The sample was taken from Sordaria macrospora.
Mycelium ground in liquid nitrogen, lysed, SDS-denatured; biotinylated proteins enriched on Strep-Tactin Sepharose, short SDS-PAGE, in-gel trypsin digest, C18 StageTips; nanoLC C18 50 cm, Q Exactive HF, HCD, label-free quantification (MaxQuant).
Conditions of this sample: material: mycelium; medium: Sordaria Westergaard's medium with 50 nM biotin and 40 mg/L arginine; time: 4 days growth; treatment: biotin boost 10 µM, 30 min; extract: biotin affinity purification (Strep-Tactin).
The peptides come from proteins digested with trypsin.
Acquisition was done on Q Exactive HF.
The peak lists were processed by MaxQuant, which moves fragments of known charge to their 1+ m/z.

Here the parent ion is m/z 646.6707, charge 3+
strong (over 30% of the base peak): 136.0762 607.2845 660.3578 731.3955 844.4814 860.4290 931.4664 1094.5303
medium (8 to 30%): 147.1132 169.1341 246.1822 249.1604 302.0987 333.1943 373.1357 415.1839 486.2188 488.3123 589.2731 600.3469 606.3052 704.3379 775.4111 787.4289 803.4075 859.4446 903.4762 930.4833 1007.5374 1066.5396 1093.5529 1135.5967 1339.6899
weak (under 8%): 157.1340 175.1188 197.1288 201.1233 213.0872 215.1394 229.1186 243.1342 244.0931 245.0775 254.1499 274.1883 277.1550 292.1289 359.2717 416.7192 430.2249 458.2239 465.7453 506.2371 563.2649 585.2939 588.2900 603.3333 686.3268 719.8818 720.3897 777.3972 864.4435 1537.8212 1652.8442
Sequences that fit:
1. RGQ[Deamidated]YTPVGAYLAGDEIVK: fairly high, 95%
Modified residues: deamidation on Q3; Precursor mass error: +0.4 ppm; Share of listed intensity explained: 81%; Order taken from the database: R1-Y4, E15-I16
Assigned peaks:
ion	m/z
imm Y	136.0762
y_1	147.1132
PV-CO internal	169.1341
PV internal	197.1288
EI-CO internal	215.1394
EI internal	243.1342
AGD internal	244.0931
DE internal	245.0775
y_2	246.1822
YL-CO internal	249.1604
PVG internal	254.1499
YL internal	277.1550
GAY internal	292.1289
GDE internal	302.0987
AGDE internal	373.1357
GDEI internal	415.1839
y_4	488.3123
b_4	506.2371
b_5-H2O	589.2731
y_5	603.3333
b_5	607.2845
y_6	660.3578
b_6-H2O	686.3268
b_6	704.3379
y_7	731.3955
a_7	775.4111
b_7	803.4075
y_8	844.4814
b_8	860.4290
a_9	903.4762
b_9	931.4664
y_9	1007.5374
a_10	1066.5396
b_10	1094.5303
y_11	1135.5967